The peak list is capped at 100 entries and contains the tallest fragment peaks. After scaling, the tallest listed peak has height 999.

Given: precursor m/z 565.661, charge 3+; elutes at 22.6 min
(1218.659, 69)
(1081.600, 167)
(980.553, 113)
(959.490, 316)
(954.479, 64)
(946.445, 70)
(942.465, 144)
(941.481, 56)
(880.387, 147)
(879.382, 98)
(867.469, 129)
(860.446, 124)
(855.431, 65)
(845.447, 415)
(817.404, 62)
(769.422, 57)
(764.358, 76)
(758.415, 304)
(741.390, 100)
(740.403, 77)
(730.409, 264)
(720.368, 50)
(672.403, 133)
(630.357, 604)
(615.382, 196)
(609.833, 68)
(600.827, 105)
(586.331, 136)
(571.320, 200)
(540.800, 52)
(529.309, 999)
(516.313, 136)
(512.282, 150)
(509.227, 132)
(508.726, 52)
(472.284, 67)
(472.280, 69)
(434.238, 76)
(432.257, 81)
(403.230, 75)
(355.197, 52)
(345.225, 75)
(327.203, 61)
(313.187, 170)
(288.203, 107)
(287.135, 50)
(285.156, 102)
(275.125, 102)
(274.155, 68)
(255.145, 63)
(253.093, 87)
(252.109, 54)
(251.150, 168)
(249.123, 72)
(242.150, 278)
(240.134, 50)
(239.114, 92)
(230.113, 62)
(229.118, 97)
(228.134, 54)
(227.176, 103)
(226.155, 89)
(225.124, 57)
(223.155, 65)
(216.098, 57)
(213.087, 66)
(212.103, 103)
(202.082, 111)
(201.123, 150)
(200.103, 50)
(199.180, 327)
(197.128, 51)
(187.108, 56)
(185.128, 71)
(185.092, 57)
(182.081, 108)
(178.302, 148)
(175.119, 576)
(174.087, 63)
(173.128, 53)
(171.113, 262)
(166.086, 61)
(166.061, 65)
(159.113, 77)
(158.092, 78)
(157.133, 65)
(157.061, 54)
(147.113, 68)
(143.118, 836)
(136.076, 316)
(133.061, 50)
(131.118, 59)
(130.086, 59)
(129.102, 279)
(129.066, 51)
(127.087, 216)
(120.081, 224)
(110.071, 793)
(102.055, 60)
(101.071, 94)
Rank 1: LILHHTLHDVIVER (confidence 99%)
PTMs: none
Calculated monoisotopic mass: 1693.9628 Da
Explained intensity: 24%
Bonds covered: 10 of 13
From protein: aldehyde dehydrogenase (NAD(+)) (O3P69_015102, A0AAW0T4V3)
Observed mass: 1693.961 Da
Assignments: immonium E (102.055); immonium H (110.071); y1-NH3 (158.092); y1 (175.119); a2 (199.180); b2 (227.176); y2-NH3 (287.135); y3 (403.230); y7++ (434.238); y4 (516.313); b9++ (540.800); y10-H2O++ (600.827); y10++ (609.833); y5 (615.382); y6 (730.409); y7 (867.469); y8 (980.553); y9 (1081.600); y10 (1218.659)

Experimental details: Derived from Scylla paramamosain. The proteins were cleaved with trypsin. Spectra were recorded on Orbitrap Fusion Lumos using HCD fragmentation.